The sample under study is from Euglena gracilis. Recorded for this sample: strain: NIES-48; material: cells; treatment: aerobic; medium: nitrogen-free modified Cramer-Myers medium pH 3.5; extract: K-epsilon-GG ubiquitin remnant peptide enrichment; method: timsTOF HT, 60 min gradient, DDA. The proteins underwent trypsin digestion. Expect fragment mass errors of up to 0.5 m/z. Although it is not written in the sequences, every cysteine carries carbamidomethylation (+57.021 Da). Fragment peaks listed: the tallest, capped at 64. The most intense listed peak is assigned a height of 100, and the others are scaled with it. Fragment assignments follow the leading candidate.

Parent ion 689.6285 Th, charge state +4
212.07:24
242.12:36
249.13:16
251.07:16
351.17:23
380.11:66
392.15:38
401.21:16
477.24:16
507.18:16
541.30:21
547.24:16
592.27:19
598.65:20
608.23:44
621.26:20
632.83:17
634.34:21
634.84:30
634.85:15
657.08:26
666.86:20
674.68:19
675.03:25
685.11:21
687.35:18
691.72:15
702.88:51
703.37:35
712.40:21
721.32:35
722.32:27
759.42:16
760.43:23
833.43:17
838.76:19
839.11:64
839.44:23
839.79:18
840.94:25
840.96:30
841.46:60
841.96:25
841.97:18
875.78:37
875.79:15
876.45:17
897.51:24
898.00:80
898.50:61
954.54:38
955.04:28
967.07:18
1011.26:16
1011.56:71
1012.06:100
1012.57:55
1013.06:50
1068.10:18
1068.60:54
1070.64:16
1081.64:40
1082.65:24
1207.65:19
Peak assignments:
| m/z | ion |
|---|---|
| 351.17 | y3 |
| 547.24 | y5 |
| 1081.64 | y10 |
| 541.30 | y10^2 |
| 634.84 | y11^2 |
| 702.88 | y12^2 |
| 759.42 | y13^2 |
| 841.46 | y14^2 |
| 898.00 | y15^2 |
| 954.54 | y16^2 |
| 1012.06 | y17^2 |
| 675.03 | y17^3 |
| 1068.60 | y18^2 |
| 1207.65 | y20^2 |
| 839.11 | y21^3 |
| 242.12 | b2 |
| 621.26 | b5 |
| 1082.65 | y10 13C |
Possible identities:
#1 LQTDYLDILYLHWPARPIPVFGK: 99%
PTMs: none
Calculated mass: 2754.4897 Da
Share of listed intensity explained: 37%
Bonds covered: 13 of 22
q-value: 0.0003
Source protein: Aldo/keto reductase (Q27SQ2)
Order not shown by the fragments: L1-Q2, D4-Y5, P14-I18, P19-V20, F21-K23